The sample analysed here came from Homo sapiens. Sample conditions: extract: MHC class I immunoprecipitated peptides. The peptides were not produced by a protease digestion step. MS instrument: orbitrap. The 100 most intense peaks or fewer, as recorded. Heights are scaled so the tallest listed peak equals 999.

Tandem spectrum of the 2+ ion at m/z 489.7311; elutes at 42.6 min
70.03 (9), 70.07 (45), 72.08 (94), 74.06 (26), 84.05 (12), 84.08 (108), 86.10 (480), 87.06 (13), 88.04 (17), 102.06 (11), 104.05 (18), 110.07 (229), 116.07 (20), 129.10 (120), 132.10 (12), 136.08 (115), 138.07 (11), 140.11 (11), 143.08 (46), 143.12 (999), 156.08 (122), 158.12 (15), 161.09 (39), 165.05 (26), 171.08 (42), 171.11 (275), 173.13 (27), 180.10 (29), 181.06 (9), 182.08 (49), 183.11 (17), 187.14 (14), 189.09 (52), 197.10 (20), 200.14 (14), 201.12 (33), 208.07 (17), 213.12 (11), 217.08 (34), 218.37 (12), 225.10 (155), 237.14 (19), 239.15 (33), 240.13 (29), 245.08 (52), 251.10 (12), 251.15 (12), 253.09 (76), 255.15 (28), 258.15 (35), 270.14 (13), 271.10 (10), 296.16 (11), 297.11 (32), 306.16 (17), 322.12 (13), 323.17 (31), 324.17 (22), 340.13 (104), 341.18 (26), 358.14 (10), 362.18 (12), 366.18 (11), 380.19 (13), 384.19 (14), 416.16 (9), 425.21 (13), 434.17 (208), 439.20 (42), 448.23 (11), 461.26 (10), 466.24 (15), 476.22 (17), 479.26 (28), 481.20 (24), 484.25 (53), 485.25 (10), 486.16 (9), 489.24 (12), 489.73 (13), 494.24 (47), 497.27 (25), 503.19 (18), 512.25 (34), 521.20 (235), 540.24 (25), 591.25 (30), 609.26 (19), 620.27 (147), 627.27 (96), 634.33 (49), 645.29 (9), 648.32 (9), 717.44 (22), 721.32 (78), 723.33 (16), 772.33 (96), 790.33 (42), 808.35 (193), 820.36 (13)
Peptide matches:
1. GLSTVSHDY | 99%
Calculated monoisotopic mass: 977.4454 Da | Precursor error: +2.3 ppm | Bonds covered: 7 of 8 | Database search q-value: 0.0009 | Protein: Phosphatidylinositol 3,4,5-trisphosphate 5-phosphatase 2 (INPPL1, O15357) | Residues: 177-185 | Taxon: Homo sapiens | Order taken from the database: G1-L2
Ion assignments:
ion	m/z
a2	143.12
L/I immonium	86.10
b2	171.11
y4	521.20
H immonium	110.07
y3	434.17
y7	808.35
int(SH)	225.10
y5	620.27
Y immonium	136.08
int(SHD)	340.13
V immonium	72.08
y6	721.32
int(HD)	253.09
int(ST)	189.09
y1	182.08
y7-H2O	790.33
int(ST-H2O)	171.08
int(VSHD)	439.20
int(ST-CO)	161.09
b3	258.15
int(LS)	201.12
y2	297.11
b3-H2O	240.13
int(LS-CO)	173.13
b4-H2O	341.18
T immonium	74.06
int(VSH)	324.17
int(SH-CO)	197.10
y4-H2O	503.19
D immonium	88.04
int(LS-H2O)	183.11
int(VSH-H2O)	306.16
int(SHD-H2O)	322.12
int(TVSH)	425.21
parent^2+	489.73
y3-H2O	416.16